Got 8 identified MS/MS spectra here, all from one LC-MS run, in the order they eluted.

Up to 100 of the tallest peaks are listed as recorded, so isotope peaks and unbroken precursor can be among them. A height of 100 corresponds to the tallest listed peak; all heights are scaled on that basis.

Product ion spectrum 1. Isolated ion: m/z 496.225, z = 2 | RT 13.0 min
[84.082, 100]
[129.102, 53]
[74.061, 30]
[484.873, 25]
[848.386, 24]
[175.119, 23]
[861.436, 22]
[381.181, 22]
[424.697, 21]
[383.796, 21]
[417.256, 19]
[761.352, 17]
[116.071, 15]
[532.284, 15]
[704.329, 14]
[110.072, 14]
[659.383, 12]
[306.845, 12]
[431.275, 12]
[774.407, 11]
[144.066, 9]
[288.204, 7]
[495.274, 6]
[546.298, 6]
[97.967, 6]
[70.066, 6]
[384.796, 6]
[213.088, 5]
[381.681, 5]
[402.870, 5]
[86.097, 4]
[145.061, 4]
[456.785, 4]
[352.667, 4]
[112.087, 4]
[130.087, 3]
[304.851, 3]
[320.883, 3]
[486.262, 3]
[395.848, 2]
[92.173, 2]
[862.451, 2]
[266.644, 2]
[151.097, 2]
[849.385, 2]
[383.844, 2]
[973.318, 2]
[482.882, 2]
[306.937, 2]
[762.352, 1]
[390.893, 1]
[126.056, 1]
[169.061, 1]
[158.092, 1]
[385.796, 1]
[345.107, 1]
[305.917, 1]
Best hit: (ac)-TSGGDDKNR
Confidence in the match: high, 99%
Intensity explained: 55%; Measured neutral mass: 990.435 Da
Identified fragments: 74.061 Imm-T; 84.082 Imm-K-NH3; 112.087 Imm-R-NH3; 116.071 a1; 144.066 b1; 158.092 y1-NH3; 175.119 y1; 213.088 b2-H2O; 266.644 y4 2+; 352.667 y6 2+; 381.181 y7 2+; 381.681 y7 2+ iso1; 417.256 y3; 424.697 y8 2+; 532.284 y4; 704.329 y6; 761.352 y7; 762.352 y7 iso1; 848.386 y8; 849.385 y8 iso1

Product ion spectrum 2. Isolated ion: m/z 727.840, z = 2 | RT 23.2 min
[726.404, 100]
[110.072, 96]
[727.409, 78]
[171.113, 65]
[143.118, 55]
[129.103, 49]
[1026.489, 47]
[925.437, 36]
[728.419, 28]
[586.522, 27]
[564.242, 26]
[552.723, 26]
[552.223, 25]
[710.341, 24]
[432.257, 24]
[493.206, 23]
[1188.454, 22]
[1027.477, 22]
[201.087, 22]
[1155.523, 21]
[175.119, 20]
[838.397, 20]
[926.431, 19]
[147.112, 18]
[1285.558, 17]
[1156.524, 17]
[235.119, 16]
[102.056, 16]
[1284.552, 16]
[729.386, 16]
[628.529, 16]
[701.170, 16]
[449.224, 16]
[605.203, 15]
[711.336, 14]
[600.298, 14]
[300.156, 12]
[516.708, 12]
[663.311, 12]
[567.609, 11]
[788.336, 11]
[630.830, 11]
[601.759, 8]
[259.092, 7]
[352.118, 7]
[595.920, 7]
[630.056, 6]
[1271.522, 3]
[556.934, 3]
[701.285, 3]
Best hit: VAEETSQYDREK
Confidence in the match: high, 99%
Intensity explained: 39%; From protein: Sorting nexin 2A (SNX2A, Q8L5Z7); Measured neutral mass: 1453.665 Da
Identified fragments: 102.056 Imm-E; 129.103 y1-H2O; 143.118 a2; 147.112 y1; 171.113 b2; 300.156 b3; 432.257 y3; 564.242 internal YDRE; 710.341 y5; 838.397 y6; 925.437 y7; 1026.489 y8; 1155.523 y9; 1156.524 y9 iso1; 1284.552 y10; 1285.558 y10 iso1

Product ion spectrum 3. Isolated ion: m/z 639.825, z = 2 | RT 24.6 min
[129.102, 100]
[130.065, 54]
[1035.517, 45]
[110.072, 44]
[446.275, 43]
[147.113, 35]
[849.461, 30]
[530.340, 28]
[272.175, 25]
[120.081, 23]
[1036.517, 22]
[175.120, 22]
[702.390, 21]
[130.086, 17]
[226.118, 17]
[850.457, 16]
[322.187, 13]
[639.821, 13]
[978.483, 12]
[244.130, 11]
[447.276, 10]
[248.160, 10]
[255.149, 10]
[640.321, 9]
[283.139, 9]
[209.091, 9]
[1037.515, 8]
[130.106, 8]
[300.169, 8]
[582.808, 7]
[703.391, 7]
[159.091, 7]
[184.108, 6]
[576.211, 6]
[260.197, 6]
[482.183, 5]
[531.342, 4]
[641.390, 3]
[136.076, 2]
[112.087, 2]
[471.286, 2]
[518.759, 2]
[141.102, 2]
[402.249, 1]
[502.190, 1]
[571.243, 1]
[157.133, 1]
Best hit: DKGEFGDKNIR
Confidence in the match: high, 99%
Intensity explained: 38%; Measured neutral mass: 1277.635 Da
Identified fragments: 112.087 Imm-R-NH3; 120.081 Imm-F; 175.120 y1; 226.118 b2-H2O; 244.130 b2; 283.139 b3-H2O; 402.249 y3; 530.340 y4; 531.342 y4 iso1; 702.390 y6; 703.391 y6 iso1; 849.461 y7; 850.457 y7 iso1; 978.483 y8; 1035.517 y9; 1036.517 y9 iso1; 1037.515 y9 iso2

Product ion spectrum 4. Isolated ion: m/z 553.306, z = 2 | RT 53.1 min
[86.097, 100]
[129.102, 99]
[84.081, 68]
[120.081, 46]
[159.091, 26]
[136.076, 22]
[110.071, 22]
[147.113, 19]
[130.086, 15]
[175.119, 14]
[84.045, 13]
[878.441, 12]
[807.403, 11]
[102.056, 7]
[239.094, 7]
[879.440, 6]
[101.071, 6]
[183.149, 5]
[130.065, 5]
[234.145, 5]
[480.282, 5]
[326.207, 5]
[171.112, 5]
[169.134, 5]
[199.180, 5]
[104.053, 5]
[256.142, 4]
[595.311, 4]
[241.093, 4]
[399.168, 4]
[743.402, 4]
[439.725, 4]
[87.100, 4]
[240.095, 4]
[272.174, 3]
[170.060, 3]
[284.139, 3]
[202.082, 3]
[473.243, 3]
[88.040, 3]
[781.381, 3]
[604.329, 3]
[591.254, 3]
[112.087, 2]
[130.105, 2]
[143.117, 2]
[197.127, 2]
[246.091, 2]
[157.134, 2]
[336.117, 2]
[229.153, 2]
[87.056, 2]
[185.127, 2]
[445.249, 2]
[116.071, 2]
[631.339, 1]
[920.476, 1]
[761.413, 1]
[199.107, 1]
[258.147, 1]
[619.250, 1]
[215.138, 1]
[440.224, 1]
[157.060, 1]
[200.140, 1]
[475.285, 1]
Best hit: KVPWDGYLK
Confidence in the match: high, 99%
Intensity explained: 63%; From protein: Glycerol-3-phosphate acyltransferase 9 (GPAT9, Q8GWG0); Measured neutral mass: 1104.597 Da
Identified fragments: 84.081 Imm-K-NH3; 86.097 Imm-L/I; 87.100 Imm-L/I iso1; 88.040 Imm-D; 129.102 y1-H2O; 130.086 y1-NH3; 130.105 y1-H2O iso1; 136.076 Imm-Y; 147.113 y1; 159.091 Imm-W; 336.117 internal DGY; 399.168 internal PWD; 439.725 y7 2+; 440.224 y7 2+ iso1; 480.282 y4; 595.311 y5; 619.250 internal PWDGY; 781.381 y6; 878.441 y7; 879.440 y7 iso1

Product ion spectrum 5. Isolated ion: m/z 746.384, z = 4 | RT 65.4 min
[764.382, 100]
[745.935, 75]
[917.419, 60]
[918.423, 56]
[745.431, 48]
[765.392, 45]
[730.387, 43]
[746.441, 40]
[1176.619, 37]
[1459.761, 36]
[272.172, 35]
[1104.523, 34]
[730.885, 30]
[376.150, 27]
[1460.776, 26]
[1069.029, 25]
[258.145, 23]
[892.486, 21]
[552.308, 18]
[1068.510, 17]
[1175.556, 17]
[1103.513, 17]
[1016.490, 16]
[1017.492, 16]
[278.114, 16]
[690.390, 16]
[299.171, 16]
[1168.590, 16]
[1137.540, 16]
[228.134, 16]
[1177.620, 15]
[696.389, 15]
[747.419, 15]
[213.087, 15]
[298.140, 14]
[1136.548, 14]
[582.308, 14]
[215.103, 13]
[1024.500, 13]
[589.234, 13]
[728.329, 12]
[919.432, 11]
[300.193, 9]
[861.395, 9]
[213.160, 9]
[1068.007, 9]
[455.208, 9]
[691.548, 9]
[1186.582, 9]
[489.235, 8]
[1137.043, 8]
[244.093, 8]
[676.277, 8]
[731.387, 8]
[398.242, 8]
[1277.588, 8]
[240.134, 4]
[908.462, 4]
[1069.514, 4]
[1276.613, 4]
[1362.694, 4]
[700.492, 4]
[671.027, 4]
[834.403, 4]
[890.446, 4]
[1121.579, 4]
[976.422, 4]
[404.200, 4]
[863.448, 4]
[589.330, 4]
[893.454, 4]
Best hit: SIVALNLHSYGSGSHPWGNLKPDYLEK
Confidence in the match: fairly high, 90%
Intensity explained: 44%; Measured neutral mass: 2981.507 Da
Identified fragments: 258.145 y2-H2O; 299.171 internal ALN; 300.193 b3; 376.150 internal PDY; 398.242 internal VALN; 455.208 internal PWGN; 489.235 internal PDYL; 552.308 y4; 696.389 internal PWGNLK; 730.387 y12 2+; 730.885 y12 2+ iso1; 731.387 y12 2+ iso2; 764.382 y6; 765.392 y6 iso1; 892.486 y7; 1024.500 y18 2+; 1068.007 y19 2+; 1068.510 y19 2+ iso1; 1136.548 y20 2+; 1137.043 y20 2+ iso1; 1137.540 y20 2+ iso2; 1176.619 y10; 1177.620 y10 iso1; 1362.694 y11; 1459.761 y12; 1460.776 y12 iso1

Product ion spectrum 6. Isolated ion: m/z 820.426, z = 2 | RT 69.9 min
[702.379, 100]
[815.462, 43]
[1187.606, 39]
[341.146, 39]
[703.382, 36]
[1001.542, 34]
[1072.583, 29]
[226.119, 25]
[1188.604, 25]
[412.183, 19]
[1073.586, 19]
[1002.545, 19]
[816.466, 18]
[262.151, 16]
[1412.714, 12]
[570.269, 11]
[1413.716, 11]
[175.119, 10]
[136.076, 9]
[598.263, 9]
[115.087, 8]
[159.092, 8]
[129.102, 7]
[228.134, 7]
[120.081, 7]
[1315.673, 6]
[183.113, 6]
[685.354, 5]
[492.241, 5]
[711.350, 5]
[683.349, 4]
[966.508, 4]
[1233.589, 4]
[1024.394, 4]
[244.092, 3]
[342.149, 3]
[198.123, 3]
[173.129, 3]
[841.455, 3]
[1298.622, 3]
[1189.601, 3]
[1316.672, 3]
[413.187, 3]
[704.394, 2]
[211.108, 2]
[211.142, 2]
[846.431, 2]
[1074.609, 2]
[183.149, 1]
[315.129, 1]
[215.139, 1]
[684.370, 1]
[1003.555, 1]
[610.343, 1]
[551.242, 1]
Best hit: LNPQDAWLPITESR
Confidence in the match: high, 99%
Intensity explained: 88%; Measured neutral mass: 1638.837 Da
Identified fragments: 159.092 Imm-W; 175.119 y1; 183.149 internal LP-CO; 198.123 internal PQ-CO; 211.108 b2-NH3; 211.142 internal LP; 215.139 internal IT; 226.119 internal PQ; 228.134 b2; 244.092 internal QD; 262.151 y2; 315.129 internal QDA; 341.146 internal PQD; 342.149 internal PQD iso1; 412.183 internal PQDA; 413.187 internal PQDA iso1; 492.241 y4; 551.242 b5-NH3; 598.263 internal PQDAW; 684.370 y6-H2O; 685.354 y6-NH3; 702.379 y6; 703.382 y6 iso1; 711.350 internal PQDAWL; 815.462 y7; 816.466 y7 iso1; 1001.542 y8; 1002.545 y8 iso1; 1003.555 y8 iso2; 1072.583 y9; 1073.586 y9 iso1; 1187.606 y10; 1188.604 y10 iso1; 1189.601 y10 iso2; 1298.622 y11-NH3; 1315.673 y11; 1316.672 y11 iso1; 1412.714 y12; 1413.716 y12 iso1

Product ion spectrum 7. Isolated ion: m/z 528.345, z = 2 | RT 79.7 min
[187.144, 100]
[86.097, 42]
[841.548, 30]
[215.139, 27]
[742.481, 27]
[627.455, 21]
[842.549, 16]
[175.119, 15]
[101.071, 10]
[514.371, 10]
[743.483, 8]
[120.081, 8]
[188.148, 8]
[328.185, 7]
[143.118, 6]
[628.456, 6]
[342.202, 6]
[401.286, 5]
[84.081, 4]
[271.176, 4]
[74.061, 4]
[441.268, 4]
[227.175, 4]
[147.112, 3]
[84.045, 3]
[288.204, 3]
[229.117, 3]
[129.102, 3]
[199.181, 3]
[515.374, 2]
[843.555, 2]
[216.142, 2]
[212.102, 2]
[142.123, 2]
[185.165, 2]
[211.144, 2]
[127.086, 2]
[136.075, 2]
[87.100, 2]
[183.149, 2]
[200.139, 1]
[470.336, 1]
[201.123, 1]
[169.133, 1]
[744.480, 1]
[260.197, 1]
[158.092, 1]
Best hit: TLVDILIIR
Confidence in the match: high, 99%
Intensity explained: 87%; Measured neutral mass: 1054.675 Da
Identified fragments: 74.061 a1; 86.097 Imm-L/I; 87.100 Imm-L/I iso1; 158.092 y1-NH3; 175.119 y1; 187.144 a2; 188.148 a2 iso1; 199.181 internal IL-CO; 201.123 internal DI-CO; 215.139 b2; 216.142 b2 iso1; 227.175 internal IL; 229.117 internal DI; 271.176 y2-NH3; 288.204 y2; 328.185 internal LVD; 342.202 internal DIL; 401.286 y3; 441.268 internal LVDI; 514.371 y4; 515.374 y4 iso1; 627.455 y5; 628.456 y5 iso1; 742.481 y6; 743.483 y6 iso1; 744.480 y6 iso2; 841.548 y7; 842.549 y7 iso1; 843.555 y7 iso2

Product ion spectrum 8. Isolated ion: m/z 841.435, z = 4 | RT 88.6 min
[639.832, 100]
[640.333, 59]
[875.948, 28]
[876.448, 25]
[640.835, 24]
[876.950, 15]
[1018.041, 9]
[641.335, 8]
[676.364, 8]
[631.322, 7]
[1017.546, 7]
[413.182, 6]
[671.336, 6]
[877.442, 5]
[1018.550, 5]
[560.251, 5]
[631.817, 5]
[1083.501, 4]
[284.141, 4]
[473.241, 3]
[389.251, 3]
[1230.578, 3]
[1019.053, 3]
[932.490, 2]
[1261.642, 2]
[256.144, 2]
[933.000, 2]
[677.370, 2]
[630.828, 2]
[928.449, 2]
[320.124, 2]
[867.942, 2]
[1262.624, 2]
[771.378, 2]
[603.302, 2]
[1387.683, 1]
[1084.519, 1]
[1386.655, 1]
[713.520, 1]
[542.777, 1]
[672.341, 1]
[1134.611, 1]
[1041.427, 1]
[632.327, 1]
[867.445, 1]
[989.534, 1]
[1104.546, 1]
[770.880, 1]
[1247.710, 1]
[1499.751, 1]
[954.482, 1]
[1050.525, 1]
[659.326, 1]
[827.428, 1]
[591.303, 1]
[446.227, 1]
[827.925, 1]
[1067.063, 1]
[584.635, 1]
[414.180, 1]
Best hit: TKESPGAPWEFVGLLPLFDPPRHDSAETIR
Confidence in the match: fairly high, 90%
Intensity explained: 90%; Measured neutral mass: 3361.711 Da
Identified fragments: 256.144 internal PW-CO; 284.141 internal PW; 389.251 y3; 413.182 internal PWE; 446.227 b4; 473.241 internal PLFD; 542.777 y9 2+; 560.251 internal PWEF; 591.303 y10 2+; 603.302 internal PPRHD; 630.828 y11-H2O 2+; 631.322 y11-NH3 2+; 639.832 y11 2+; 640.333 y11 2+ iso1; 640.835 y11 2+ iso2; 641.335 y11 2+ iso3; 671.336 b7; 672.341 b7 iso1; 676.364 y6; 677.370 y6 iso1; 770.880 y13 2+; 771.378 y13 2+ iso1; 827.428 y14 2+; 827.925 y14 2+ iso1; 875.948 y15 2+; 876.448 y15 2+ iso1; 876.950 y15 2+ iso2; 928.449 y8; 932.490 y16 2+; 933.000 y16 2+ iso1; 1017.546 y18 2+; 1018.041 y18 2+ iso1; 1018.550 y18 2+ iso2; 1019.053 y18 2+ iso3; 1230.578 b11; 1499.751 b14

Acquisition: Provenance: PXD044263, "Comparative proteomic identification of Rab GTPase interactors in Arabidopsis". Source species: Arabidopsis thaliana. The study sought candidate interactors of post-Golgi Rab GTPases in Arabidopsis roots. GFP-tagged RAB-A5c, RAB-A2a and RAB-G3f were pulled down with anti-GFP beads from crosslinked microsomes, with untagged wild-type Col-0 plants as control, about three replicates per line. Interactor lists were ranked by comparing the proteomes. The sample: strain: Col-0; material: roots; treatment: naphthyl acetic acid; dose: 5 µM; time: 3 days after treatment (17 days growth); medium: 0.3x Murashige and Skoog, 1% sucrose, liquid; extract: anti-GFP co-immunoprecipitation of crosslinked microsomes. Digestion protease: trypsin. Source instrument: Q Exactive.